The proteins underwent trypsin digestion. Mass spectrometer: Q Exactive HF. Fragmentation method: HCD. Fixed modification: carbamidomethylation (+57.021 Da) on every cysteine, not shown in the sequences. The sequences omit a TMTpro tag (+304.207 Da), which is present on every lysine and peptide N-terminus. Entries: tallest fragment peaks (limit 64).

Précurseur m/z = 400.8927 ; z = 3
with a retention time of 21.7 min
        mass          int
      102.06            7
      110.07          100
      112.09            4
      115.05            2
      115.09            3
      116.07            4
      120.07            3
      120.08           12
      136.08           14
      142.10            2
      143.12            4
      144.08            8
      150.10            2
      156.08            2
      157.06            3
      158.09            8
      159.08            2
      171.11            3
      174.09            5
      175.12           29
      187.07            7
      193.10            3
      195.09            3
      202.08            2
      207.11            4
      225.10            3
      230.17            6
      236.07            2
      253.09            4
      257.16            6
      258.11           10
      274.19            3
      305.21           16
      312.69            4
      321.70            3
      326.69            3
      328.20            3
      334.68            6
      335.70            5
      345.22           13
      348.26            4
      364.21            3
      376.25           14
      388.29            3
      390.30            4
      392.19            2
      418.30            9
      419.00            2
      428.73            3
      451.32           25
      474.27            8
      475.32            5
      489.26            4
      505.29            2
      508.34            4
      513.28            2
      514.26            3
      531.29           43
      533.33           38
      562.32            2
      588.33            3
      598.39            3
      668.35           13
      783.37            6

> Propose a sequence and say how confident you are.
LDHGEAVR, probability 99%

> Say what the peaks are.
175.12 [y1]; 274.19 [y2]; 345.22 [y3]; 474.27 [y4]; 531.29 [y5]; 668.35 [y6]; 334.68 [y6^2+]; 783.37 [y7]; 392.19 [y7^2+]; 418.30 [b1]; 533.33 [b2]; 335.70 [b3^2+]; 364.21 [b4^2+]; 428.73 [b5^2+]; 158.09 [y1-NH3]; 257.16 [y2-NH3]; 328.20 [y3-NH3]; 513.28 [y5-H2O]; 514.26 [y5-NH3]; 326.69 [b3-H2O^2+]; 390.30 [a1]; 143.12 [internal AV-CO]; 159.08 [internal GE-CO]; 171.11 [internal AV]; 187.07 [internal GE]; 195.09 [internal HG]; 225.10 [internal DH-CO]; 253.09 [internal DH]; 258.11 [internal GEA]; 102.06 [immonium E]; 110.07 [immonium H]; 112.09 [immonium R-NH3]; 305.21 [cleaved tag]

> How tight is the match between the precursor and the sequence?
The m/z should be 400.8934 in theory, so the error is -1.7 ppm.